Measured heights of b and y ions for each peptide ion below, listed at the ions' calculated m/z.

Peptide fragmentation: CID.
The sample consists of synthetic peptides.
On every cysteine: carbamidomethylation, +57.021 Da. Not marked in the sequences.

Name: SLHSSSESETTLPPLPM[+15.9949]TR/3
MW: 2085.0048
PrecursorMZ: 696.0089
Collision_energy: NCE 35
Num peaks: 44
201.123 1 b2
212.105 1 y3²⁺
213.111 1 b4²⁺
276.167 1 y2
300.143 1 b6²⁺
317.173 1 y5²⁺
338.182 1 b3
365.699 2 y6²⁺
408.180 1 b8²⁺
414.226 76 y7²⁺
423.202 1 y3
425.214 1 b4
470.768 5 y8²⁺
512.246 5 b5
520.255 5 y4
521.292 2 y9²⁺
523.225 3 b10²⁺
571.816 1 y10²⁺
573.749 10 b11²⁺
599.278 7 b6
630.291 86 b12²⁺
633.339 5 y5
727.344 3 b14²⁺
728.321 2 b7
730.392 7 y6
744.374 1 y13²⁺
783.886 3 b15²⁺
787.890 1 y14²⁺
827.444 100 y7
831.406 3 y15²⁺
832.412 1 b16²⁺
874.922 1 y16²⁺
940.528 2 y8
943.452 2 y17²⁺
956.454 1 b18²⁺
999.994 1 y18²⁺
1041.576 1 y9
1045.443 1 b10
1142.624 1 y10
1146.491 2 b11
1259.575 21 b12
1271.666 1 y11
1358.698 1 y12
1453.681 1 b14

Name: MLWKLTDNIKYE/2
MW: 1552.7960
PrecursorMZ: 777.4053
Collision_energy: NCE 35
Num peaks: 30
245.132 4 b2
311.124 18 y2
387.223 3 b6²⁺
391.190 8 y6²⁺
431.211 12 b3
439.219 27 y3
444.736 5 b7²⁺
498.256 2 y8²⁺
501.758 4 b8²⁺
552.303 9 y4
558.299 3 b9²⁺
559.306 11 b4
562.303 4 y9²⁺
622.347 7 b10²⁺
655.343 30 y10²⁺
666.346 48 y5
672.390 26 b5
703.879 100 b11²⁺
711.885 43 y11²⁺
781.373 2 y6
882.420 22 y7
888.465 63 b7
995.504 29 y8
1002.508 9 b8
1115.592 58 b9
1123.599 15 y9
1243.687 33 b10
1309.679 10 y10
1406.750 1 b11
1422.763 1 y11

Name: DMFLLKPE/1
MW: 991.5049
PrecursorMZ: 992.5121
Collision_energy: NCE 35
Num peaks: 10
373.208 9 y3
394.143 53 b3
486.292 3 y4
507.227 79 b4
599.376 3 y5
620.311 100 b5
746.445 3 y6
748.406 6 b6
845.459 13 b7
877.485 13 y7

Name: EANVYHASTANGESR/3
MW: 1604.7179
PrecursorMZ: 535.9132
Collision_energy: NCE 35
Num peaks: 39
175.119 1 y1
201.087 1 b2
224.611 1 y4²⁺
262.151 6 y2
281.633 9 y5²⁺
315.130 1 b3
317.151 4 y6²⁺
357.664 1 b6²⁺
367.675 1 y7²⁺
391.194 4 y3
393.182 1 b7²⁺
411.191 1 y8²⁺
414.198 2 b4
436.698 1 b8²⁺
446.710 2 y9²⁺
448.215 23 y4
487.222 3 b9²⁺
515.239 7 y10²⁺
522.741 2 b10²⁺
562.258 54 y5
577.262 1 b5
579.762 2 b11²⁺
596.771 100 y11²⁺
608.273 1 b12²⁺
633.295 10 y6
646.305 13 y12²⁺
672.794 1 b13²⁺
703.326 22 y13²⁺
714.321 1 b6
734.343 5 y7
738.845 1 y14²⁺
785.358 1 b7
821.375 1 y8
872.390 1 b8
892.412 1 y9
973.437 1 b9
1029.471 1 y10
1044.474 1 b10
1158.517 1 b11

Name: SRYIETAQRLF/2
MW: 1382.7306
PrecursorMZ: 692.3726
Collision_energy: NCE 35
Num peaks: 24
244.140 8 b2
279.170 3 y2
317.687 1 y5²⁺
325.169 1 b5²⁺
407.204 4 b3
411.211 2 b7²⁺
432.732 1 y7²⁺
435.271 6 y3
475.241 3 b8²⁺
489.274 1 y8²⁺
520.288 11 b4
553.291 100 b9²⁺
563.330 6 y4
609.833 28 b10²⁺
634.367 12 y5
649.330 57 b5
735.415 60 y6
750.378 11 b6
821.415 18 b7
864.457 32 y7
949.474 16 b8
977.541 22 y8
1105.575 1 b9
1140.605 42 y9